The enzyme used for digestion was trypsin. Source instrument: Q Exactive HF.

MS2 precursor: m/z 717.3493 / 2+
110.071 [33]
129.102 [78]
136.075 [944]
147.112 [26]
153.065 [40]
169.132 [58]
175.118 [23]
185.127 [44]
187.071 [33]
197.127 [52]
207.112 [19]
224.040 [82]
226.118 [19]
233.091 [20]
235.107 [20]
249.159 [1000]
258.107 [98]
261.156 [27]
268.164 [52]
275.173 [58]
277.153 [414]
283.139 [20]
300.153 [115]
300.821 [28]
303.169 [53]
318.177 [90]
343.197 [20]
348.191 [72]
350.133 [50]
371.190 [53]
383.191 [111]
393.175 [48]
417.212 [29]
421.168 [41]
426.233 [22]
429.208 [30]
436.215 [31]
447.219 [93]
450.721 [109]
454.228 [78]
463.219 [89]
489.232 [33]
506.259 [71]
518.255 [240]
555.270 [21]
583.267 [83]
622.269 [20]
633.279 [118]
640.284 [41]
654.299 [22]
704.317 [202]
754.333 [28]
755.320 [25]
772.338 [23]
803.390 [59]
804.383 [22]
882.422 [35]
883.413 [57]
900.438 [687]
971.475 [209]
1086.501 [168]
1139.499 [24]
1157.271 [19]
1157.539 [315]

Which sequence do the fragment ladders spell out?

With m/z 717.3493 and charge 2+, the precursor has a neutral mass of 1432.684 Da.

Take water plus a proton (19.018) as the start and read the y series from the C-terminus:
y1 147.112: +128.094 = K
y2 261.156: +114.044 = N
y3 318.177: +57.021 = G
y4 447.219: +129.042 = E
y5 518.255: +71.036 = A
y6 633.279: +115.024 = D
y7 704.317: +71.038 = A
y8 803.390: +99.073 = V
y9 900.438: +97.048 = P
y10 971.475: +71.037 = A
y11 1086.501: +115.026 = D
y12 1157.539: +71.038 = A
Going from the last y ion to the whole peptide (MH+): 276.15 = possibly L/I + Y

b series, reading in from the N-terminus, initial value a proton (1.007):
b2 277.153: +276.146 = possibly L/I + Y
b3 348.191: +71.038 = A
b4 463.219: +115.028 = D

From these steps alone: {276.146}ADAPVADAEGNK.

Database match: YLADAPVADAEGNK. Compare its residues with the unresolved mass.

YL accounts for the 276.146 gap (calc. 276.147).
The peptide's calculated mass is 1432.683 Da.

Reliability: 0.99
Interpreted peaks: 129.102 (y1-H2O), 136.075 (Imm-Y), 147.112 (y1), 169.132 (int. PV-CO), 185.127 (int. LA), 187.071 (int. AD), 197.127 (int. PV), 249.159 (a2), 258.107 (int. ADA), 261.156 (y2), 268.164 (int. APV), 277.153 (b2), 300.153 (int. LAD), 318.177 (y3), 348.191 (b3), 371.190 (int. LADA), 383.191 (int. DAPV), 429.208 (y4-H2O), 447.219 (y4), 450.721 (y9²⁺), 454.228 (int. PVADA), 463.219 (b4), 518.255 (y5), 583.267 (int. PVADAE), 633.279 (y6), 704.317 (y7), 803.390 (y8), 882.422 (y9-H2O), 883.413 (y9-NH3), 900.438 (y9), 971.475 (y10), 1086.501 (y11), 1157.539 (y12)